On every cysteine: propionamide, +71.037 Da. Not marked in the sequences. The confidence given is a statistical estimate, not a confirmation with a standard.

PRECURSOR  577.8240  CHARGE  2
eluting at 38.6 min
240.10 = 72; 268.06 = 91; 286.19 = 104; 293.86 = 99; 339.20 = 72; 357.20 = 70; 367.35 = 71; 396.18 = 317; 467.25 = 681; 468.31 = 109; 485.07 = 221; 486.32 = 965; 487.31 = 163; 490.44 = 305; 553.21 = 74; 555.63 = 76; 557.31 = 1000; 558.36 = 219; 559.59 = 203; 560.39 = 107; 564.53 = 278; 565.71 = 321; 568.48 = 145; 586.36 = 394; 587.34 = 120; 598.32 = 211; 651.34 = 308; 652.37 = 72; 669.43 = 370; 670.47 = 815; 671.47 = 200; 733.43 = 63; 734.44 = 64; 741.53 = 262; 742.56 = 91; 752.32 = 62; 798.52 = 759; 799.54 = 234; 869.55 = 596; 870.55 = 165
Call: EGVAGALAPIEK
Est. probability: 0.99
Monoisotopic mass: 1153.6343 Da
Mass error: -0.7 ppm
Explained intensity: 75%
Cleavages seen: 7 of 11
Stretches of unproven order: E1-G2, P9-K12
Explained peaks:
* 486.32 = y4
* 557.31 = y5
* 670.47 = y6
* 741.53 = y7
* 798.52 = y8
* 869.55 = y9
* 485.07 = y10²⁺
* 286.19 = b3
* 357.20 = b4
* 598.32 = b7
* 669.43 = b8
* 268.06 = b3-H2O
* 339.20 = b4-H2O
* 396.18 = b5-H2O
* 467.25 = b6-H2O
* 651.34 = b8-H2O
* 487.31 = y4 M+1
* 558.36 = y5 M+1
* 671.47 = y6 M+1
* 742.56 = y7 M+1
* 799.54 = y8 M+1
* 870.55 = y9 M+1

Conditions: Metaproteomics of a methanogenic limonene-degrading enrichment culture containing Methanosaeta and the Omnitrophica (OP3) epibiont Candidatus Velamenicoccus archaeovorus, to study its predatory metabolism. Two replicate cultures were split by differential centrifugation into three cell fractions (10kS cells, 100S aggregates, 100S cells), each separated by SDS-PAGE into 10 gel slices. Sample details: run type: fraction series; organism: Methanosaeta and Candidatus Velamenicoccus archaeovorus (enrichment culture); material: cells; medium: methanogenic medium with limonene as carbon source; extract: 10 000 S pellet (10kS cells); fraction: gel slice 02. The peptides come from proteins digested with trypsin. Acquisition: CID on LTQ Orbitrap Velos. The fragment scans are low resolution (about ±0.5 m/z).